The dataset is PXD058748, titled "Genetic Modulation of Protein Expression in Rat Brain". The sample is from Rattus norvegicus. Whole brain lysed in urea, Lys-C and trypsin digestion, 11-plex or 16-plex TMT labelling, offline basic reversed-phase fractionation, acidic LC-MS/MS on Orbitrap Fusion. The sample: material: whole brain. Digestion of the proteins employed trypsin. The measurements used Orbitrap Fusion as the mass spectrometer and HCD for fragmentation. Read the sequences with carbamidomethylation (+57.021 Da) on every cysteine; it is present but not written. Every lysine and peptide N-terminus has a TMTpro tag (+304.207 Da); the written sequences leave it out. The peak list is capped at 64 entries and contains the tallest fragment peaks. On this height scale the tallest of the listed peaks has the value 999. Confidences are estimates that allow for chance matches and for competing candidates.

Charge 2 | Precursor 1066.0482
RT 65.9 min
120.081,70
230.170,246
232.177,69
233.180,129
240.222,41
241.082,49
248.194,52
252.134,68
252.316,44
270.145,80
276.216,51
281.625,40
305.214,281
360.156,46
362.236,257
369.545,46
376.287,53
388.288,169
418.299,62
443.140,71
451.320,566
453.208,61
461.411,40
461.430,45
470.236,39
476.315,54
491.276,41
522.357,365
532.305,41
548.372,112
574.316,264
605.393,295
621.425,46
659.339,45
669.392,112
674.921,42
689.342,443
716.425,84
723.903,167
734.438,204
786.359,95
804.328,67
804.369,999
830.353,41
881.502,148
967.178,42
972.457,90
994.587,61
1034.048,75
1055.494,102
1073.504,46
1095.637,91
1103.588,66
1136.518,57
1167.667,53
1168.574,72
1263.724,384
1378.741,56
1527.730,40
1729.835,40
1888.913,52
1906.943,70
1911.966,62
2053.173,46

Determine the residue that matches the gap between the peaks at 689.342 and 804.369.
The peaks are 115.027 apart, matching aspartate (D) with residue mass 115.027.

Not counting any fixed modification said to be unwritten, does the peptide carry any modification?
Yes, oxidation on M12.

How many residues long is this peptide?
It has 14 residues.

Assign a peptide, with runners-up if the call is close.
GPDDDPATLFEM[Oxidation]AK (confidence 0.99)

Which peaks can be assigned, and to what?
804.369 b5; 451.320 y1; 689.342 b4; 1263.724 y9-CH4SO; 522.357 y2; 605.393 y3-CH4SO; 305.214 whole tag; 574.316 b3; 362.236 b1; 734.438 y4-CH4SO; 881.502 y5-CH4SO; 669.392 y3; 1055.494 b8-H2O; 786.359 b5-H2O; 1095.637 y7-CH4SO; 972.457 b7; 270.145 internal PAT; 1034.048 parent-CH4SO^2; 1168.574 b9-H2O; 443.140 internal PDDD; 120.081 immonium F; 252.134 internal PAT-H2O; 994.587 y6-CH4SO; 1073.504 b8; 659.339 internal PATLFE

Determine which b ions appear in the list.
b1, b3, b4, b5, b7 and b8.